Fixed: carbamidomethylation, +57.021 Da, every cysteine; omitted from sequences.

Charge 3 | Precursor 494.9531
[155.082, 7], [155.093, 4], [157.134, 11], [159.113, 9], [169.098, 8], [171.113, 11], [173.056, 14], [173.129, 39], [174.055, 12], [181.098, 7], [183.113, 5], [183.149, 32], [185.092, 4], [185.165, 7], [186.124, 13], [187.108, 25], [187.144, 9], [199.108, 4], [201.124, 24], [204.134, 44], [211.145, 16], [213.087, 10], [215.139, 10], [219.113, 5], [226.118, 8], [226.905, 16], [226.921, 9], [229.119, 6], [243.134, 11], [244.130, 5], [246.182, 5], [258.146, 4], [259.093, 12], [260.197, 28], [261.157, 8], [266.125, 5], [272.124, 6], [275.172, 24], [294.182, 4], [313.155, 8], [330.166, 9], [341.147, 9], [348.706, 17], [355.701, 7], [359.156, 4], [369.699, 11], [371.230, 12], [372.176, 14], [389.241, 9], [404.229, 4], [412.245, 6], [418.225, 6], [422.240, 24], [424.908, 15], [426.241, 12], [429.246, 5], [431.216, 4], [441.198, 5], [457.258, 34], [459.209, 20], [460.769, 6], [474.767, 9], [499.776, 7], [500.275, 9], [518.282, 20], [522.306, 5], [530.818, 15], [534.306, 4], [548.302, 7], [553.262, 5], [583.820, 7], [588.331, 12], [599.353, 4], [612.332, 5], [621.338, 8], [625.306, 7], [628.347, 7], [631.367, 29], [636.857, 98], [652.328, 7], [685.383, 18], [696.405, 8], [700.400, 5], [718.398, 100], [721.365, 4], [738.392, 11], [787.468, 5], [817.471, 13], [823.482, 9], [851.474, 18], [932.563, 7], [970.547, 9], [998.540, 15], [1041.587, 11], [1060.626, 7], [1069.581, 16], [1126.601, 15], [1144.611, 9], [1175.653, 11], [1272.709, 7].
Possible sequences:
- IPPDQQRLIFAGK (confidence 99%)
Molecular formula: C68H111N19O18 | Error: +1.4 ppm | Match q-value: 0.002
Labelled peaks: a2 (183.15), y2-H2O (186.12), y2-NH3 (187.11), y2 (204.13), b2 (211.15), y3-NH3 (258.15), y3 (275.17), PDQ internal (341.15), y4-H2O (404.23), b7^2+ (418.23), y4 (422.24), y11^3+ (424.91), y12^3+ (457.26), b8^2+ (474.77), b9-H2O^2+ (522.31), y9^2+ (530.82), y10^2+ (588.33), PDQQR internal (625.31), y11-NH3^2+ (628.35), y11^2+ (636.86), y12^2+ (685.38), PDQQRL internal (738.39), y8 (932.56), y9 (1060.63), y10 (1175.65), y11 (1272.71)

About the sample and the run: The protease used was trypsin. For these measurements the instrument was Orbitrap Exploris 480 and fragmentation was done by HCD.